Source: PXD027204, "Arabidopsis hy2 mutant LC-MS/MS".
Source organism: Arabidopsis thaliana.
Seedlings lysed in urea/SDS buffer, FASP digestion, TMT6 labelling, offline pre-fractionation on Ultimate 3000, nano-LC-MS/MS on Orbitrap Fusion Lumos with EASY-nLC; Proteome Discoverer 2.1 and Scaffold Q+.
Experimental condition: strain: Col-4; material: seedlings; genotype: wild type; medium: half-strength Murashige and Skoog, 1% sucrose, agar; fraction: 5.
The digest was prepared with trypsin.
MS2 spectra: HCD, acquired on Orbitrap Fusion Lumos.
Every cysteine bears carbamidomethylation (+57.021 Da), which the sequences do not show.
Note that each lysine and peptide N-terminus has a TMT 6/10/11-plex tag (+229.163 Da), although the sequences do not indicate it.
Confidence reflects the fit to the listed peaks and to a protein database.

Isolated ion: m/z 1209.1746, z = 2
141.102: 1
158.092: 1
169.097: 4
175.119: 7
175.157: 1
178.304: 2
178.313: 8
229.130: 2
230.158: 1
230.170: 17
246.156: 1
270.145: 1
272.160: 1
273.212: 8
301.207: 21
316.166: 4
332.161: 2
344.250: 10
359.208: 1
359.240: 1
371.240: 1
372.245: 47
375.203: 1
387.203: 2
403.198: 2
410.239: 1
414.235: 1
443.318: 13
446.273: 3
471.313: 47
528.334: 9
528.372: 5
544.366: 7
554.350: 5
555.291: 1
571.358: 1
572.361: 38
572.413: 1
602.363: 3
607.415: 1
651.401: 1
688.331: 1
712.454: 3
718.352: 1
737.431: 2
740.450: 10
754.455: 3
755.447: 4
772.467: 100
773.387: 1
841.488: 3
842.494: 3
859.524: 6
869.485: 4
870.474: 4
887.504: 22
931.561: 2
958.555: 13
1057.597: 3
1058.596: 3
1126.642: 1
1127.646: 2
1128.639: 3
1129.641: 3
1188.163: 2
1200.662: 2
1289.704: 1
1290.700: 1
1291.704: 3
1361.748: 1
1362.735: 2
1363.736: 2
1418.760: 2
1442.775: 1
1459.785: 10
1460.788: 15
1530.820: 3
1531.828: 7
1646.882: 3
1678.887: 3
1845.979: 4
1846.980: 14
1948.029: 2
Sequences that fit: {"AAVTPAFAPAYAGIN[+0.9840]GLGVSLAR": "80%"}
Precursor neutral mass: 2416.335 Da
Matched peaks: 141.102 (int. PA-CO), 158.092 (y1-NH3), 169.097 (int. PA), 175.119 (y1), 229.130 (y2-NH3), 230.170 (intact tag), 246.156 (y2), 270.145 (int. TPA), 272.160 (int. AVT), 273.212 (a1), 301.207 (b1), 316.166 (int. PAF), 332.161 (int. PAY), 344.250 (a2), 359.240 (y3), 372.245 (b2), 387.203 (int. PAFA), 403.198 (int. APAY), 443.318 (a3), 446.273 (y4), 471.313 (b3), 544.366 (a4), 554.350 (b4-H2O), 555.291 (int. PAFAPA), 572.361 (b4), 602.363 (y6), 651.401 (b5-H2O), 712.454 (a6), 740.450 (b6), 754.455 (y8-H2O), 755.447 (y8-NH3), 772.467 (y8), 869.485 (y9-H2O), 870.474 (y9-NH3), 958.555 (b8), 1057.597 (y11), 1058.596 (y11 isotope), 1126.642 (b10), 1127.646 (b10 isotope), 1128.639 (y12), 1129.641 (y12 isotope), 1200.662 (prec-NH3++), 1289.704 (b11), 1290.700 (b11 isotope), 1291.704 (y13), 1362.735 (y14), 1363.736 (y14 isotope), 1442.775 (y15-NH3), 1459.785 (y15), 1460.788 (y15 isotope), 1530.820 (y16), 1845.979 (y19)